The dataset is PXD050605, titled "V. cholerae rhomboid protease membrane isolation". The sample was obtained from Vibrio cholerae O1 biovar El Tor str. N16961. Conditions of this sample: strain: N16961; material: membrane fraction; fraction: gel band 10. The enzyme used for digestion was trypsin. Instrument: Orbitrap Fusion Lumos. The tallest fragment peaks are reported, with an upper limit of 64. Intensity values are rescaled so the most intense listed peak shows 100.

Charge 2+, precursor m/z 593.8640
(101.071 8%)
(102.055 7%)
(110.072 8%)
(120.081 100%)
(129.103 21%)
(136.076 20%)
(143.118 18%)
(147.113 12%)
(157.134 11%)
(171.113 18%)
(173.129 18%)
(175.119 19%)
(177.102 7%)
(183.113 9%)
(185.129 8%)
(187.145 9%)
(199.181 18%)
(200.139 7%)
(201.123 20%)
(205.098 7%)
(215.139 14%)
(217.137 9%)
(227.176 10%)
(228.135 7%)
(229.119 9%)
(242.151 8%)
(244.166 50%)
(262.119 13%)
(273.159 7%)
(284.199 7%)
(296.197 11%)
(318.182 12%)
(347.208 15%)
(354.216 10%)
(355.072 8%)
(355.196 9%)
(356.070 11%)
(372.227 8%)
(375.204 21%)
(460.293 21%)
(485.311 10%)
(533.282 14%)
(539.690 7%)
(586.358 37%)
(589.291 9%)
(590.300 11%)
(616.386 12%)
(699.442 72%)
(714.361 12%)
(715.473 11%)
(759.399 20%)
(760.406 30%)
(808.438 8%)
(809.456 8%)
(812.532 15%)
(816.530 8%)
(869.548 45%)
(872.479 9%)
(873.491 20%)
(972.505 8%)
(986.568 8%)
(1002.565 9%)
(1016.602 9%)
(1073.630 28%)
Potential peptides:
1. LGFGIITLQPK | 99%
Modifications: none
Elemental formula: C57H95N13O14
Calculated monoisotopic mass: 1185.7121 Da
Bond coverage: 10 of 10
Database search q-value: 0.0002
Protein: DUF2960 domain-containing protein (VC_1531, Q9KRV3)
Residues: 68-78
Organism: Vibrio cholerae
Observed mass: 1185.713 Da
Stretches of unproven order: none
Fragment assignments:
(101.071 8%) [imm(Q)]
(102.055 7%) [?]
(110.072 8%) [?]
(120.081 100%) [imm(F)]
(129.103 21%) [y1-H2O]
(136.076 20%) [?]
(143.118 18%) [a2]
(147.113 12%) [y1]
(157.134 11%) [?]
(171.113 18%) [b2]
(173.129 18%) [?]
(175.119 19%) [?]
(177.102 7%) [internal-GF-CO]
(183.113 9%) [?]
(185.129 8%) [?]
(187.145 9%) [internal-IT-CO]
(199.181 18%) [internal-II-CO]
(200.139 7%) [?]
(201.123 20%) [?]
(205.098 7%) [internal-GF]
(215.139 14%) [internal-IT]
(217.137 9%) [?]
(227.176 10%) [internal-II]
(228.135 7%) [?]
(229.119 9%) [?]
(242.151 8%) [internal-LQ]
(244.166 50%) [y2]
(262.119 13%) [internal-GFG]
(273.159 7%) [?]
(284.199 7%) [internal-GII]
(296.197 11%) [?]
(318.182 12%) [b3]
(347.208 15%) [a4]
(354.216 10%) [y3-H2O]
(355.072 8%) [?]
(355.196 9%) [y3-NH3]
(356.070 11%) [?]
(372.227 8%) [y3]
(375.204 21%) [b4]
(460.293 21%) [?]
(485.311 10%) [y4]
(533.282 14%) [?]
(539.690 7%) [?]
(586.358 37%) [y5]
(589.291 9%) [?]
(590.300 11%) [?]
(616.386 12%) [?]
(699.442 72%) [y6]
(714.361 12%) [?]
(715.473 11%) [?]
(759.399 20%) [?]
(760.406 30%) [?]
(808.438 8%) [?]
(809.456 8%) [?]
(812.532 15%) [y7]
(816.530 8%) [?]
(869.548 45%) [y8]
(872.479 9%) [?]
(873.491 20%) [?]
(972.505 8%) [?]
(986.568 8%) [?]
(1002.565 9%) [?]
(1016.602 9%) [?]
(1073.630 28%) [y10]